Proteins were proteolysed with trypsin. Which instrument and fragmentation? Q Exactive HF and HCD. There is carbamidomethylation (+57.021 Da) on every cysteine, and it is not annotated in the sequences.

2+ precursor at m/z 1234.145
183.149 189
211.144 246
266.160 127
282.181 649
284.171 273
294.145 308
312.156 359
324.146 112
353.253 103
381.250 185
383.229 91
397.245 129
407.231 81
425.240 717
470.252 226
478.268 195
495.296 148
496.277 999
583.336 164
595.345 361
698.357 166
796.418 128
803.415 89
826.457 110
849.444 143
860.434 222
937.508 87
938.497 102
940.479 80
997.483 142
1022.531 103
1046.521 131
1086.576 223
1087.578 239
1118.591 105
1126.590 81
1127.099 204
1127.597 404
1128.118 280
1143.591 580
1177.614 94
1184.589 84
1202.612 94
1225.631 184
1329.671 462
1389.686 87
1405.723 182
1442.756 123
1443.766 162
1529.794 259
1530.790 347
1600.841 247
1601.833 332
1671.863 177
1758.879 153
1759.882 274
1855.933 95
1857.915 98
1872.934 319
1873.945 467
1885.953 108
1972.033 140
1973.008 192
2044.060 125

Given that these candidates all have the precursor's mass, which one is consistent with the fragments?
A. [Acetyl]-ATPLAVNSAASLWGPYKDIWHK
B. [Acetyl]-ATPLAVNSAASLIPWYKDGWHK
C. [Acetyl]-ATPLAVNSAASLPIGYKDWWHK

A, peptide [Acetyl]-ATPLAVNSAASLWGPYKDIWHK. Per candidate, the matched b and y ions number 23 for A, 18 for B and 18 for C.

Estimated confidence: very high
Labelled peaks:
183.149,int PL-28
211.144,int PL
266.160,y2-18
282.181,int PLA
284.171,y2
294.145,b3-18
312.156,b3
324.146,int WH
381.250,int PLAV
383.229,int TPLA
397.245,a4
407.231,b4-18
425.240,b4
470.252,y3
478.268,b5-18
495.296,int PLAVN
496.277,b5
583.336,y4
595.345,b6
698.357,y5
796.418,b8
826.457,y6
849.444,b9-18
938.497,b10
1086.576,y8
1087.578,y8+i
1118.591,y20-17(2+)
1127.099,y20(2+)
1127.597,y20(2+)+i
1143.591,y9
1177.614,y21(2+)
1225.631,p-17(2+)
1329.671,y10
1442.756,y11
1443.766,y11+i
1529.794,y12
1530.790,y12+i
1600.841,y13
1601.833,y13+i
1671.863,y14
1758.879,y15
1759.882,y15+i
1855.933,y16-17
1872.934,y16
1873.945,y16+i
1972.033,y17